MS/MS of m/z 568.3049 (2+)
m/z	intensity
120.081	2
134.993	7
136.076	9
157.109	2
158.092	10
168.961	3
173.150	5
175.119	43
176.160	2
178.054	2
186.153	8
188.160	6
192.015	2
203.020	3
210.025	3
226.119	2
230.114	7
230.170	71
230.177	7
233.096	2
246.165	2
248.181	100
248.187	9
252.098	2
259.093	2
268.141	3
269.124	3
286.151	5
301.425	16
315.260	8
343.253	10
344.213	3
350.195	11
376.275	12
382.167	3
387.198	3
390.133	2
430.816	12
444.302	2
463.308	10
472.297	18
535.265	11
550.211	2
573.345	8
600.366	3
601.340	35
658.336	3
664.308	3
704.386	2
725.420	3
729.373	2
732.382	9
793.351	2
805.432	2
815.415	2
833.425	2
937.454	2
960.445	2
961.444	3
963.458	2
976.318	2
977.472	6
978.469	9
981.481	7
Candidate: [+229.1629]-LEEMTQR
Match confidence: 0.99
Modified residues: a TMT 6/10/11-plex tag on the N-terminus
Molecular formula: C44[13C]4H83N12[15N]O16S
Calculated mass: 1134.5906 Da
Precursor error: +4.1 ppm
Intensity explained: 45%
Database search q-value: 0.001
Measured neutral mass: 1134.595 Da
Matched peaks: tag ion 230.17 | y1 175.12 | b3 601.34 | b2 472.30 | y4 535.27 | y1-NH3 158.09 | b1 343.25 | b4 732.38 | a3 573.35 | a1 315.26 | y2-NH3 286.15 | y5 664.31 | y3-NH3 387.20 | a2 444.30 | y1-H2O 157.11 | b5-H2O 815.42 | y6 793.35 | a5 805.43 | a4 704.39 | b5 833.43 | internal-EEM 390.13

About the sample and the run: Derived from Mus musculus. The sample: run type: fraction series; material: hippocampus; time: 12 months of age; extract: RIPA-insoluble fraction (8 M urea, 2% SDS); tmt mix: wild type and N40K transgenic; fraction: 35. Peptides were generated by digestion with trypsin. Mass spectrometer: Q Exactive HF. Fragmentation method: HCD.